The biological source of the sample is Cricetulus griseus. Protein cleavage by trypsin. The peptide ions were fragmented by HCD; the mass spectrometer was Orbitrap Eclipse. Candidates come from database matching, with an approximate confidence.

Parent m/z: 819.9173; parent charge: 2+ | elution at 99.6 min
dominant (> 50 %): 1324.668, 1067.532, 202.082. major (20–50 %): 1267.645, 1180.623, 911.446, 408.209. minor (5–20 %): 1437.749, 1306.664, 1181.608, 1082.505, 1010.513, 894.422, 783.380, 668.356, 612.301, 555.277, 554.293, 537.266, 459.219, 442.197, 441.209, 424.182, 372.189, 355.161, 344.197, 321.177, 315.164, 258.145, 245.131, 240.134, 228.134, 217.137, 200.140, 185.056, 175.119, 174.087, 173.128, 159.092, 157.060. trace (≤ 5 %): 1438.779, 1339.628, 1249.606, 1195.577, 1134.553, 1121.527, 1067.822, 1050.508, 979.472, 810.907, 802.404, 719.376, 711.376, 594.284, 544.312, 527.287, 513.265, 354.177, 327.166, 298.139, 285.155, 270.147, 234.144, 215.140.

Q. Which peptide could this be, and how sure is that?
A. SNLGSLGVQDLFSSSK (prob. 99%)

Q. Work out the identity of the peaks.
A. 174.087 = a2+, 185.056 = b2-NH3+, 200.140 = NL-CO internal, 202.082 = b2+, 228.134 = NL internal, 234.144 = y2+, 240.134 = LGS-H2O internal, 258.145 = LGS internal, 285.155 = NLG internal, 298.139 = b3-NH3+, 315.164 = b3+, 321.177 = y3+, 354.177 = b4-H2O+, 355.161 = b4-NH3+, 372.189 = b4+, 408.209 = y4+, 441.209 = b5-H2O+, 442.197 = b5-NH3+, 459.219 = b5+, 537.266 = y5-H2O+, 554.293 = b6-H2O+, 555.277 = y5+, 612.301 = b7-NH3+, 668.356 = y6+, 711.376 = b8-NH3+, 719.376 = y14++, 783.380 = y7+, 810.907 = prec-H2O++, 894.422 = y8-NH3+, 911.446 = y8+, 1010.513 = y9+, 1050.508 = y10-NH3+, 1067.532 = y10+, 1180.623 = y11+, 1267.645 = y12+, 1306.664 = y13-H2O+, 1324.668 = y13+, 1437.749 = y14+

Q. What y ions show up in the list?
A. y2, y3, y4, y5, y6, y7, y8, y9, y10, y11, y12, y13 and y14.

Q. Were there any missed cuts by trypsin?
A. None present.

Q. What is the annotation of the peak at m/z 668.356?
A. m/z 668.356 represents y6+, namely the last 6 residues (LFSSSK), charge 1+.